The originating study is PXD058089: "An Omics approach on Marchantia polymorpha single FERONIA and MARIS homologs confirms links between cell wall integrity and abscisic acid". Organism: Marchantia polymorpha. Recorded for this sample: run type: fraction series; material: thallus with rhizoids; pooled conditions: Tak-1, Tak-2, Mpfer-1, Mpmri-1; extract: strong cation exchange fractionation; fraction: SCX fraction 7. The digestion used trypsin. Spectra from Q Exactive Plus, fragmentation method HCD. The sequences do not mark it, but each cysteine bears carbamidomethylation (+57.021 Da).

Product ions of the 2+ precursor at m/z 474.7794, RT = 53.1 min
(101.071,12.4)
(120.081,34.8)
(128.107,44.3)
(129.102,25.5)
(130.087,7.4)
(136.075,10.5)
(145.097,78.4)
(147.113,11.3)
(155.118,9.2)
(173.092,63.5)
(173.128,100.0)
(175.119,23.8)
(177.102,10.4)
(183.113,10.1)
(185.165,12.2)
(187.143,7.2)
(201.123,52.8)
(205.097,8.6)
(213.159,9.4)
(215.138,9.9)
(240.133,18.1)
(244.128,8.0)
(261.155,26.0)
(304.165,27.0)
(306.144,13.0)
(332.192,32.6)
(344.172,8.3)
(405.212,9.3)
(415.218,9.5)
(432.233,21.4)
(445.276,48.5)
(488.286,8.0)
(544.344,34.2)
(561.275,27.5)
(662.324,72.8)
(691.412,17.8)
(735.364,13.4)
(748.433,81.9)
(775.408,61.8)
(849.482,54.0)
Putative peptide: VTGFVLANK
Chance of being right: 99%
Could also be: -
PTMs: none | Formula: C44H73N11O12 | Precursor error: +0.2 ppm | Intensity explained: 58% | Backbone bonds with an ion: 8 of 8 | Order not shown by the fragments: none
Assigned peaks: immonium F at 120.081, y1-18 at 129.102, y1-17 at 130.087, y1 at 147.113, a2 at 173.128, int GF-28 at 177.102, b2-18 at 183.113, int VL-28 at 185.165, b2 at 201.123, int GF at 205.097, int VL at 213.159, b3-18 at 240.133, y2-17 at 244.128, y2 at 261.155, int GFV at 304.165, int TGF at 306.144, y3 at 332.192, b4 at 405.212, y4 at 445.276, y5 at 544.344, y6 at 691.412, y7 at 748.433, y8 at 849.482
Likely also present: TALTEAWR (2+), giving b2 at 173.092, y1 at 175.119, y3 at 432.233, y4 at 561.275, y5 at 662.324, y6 at 775.408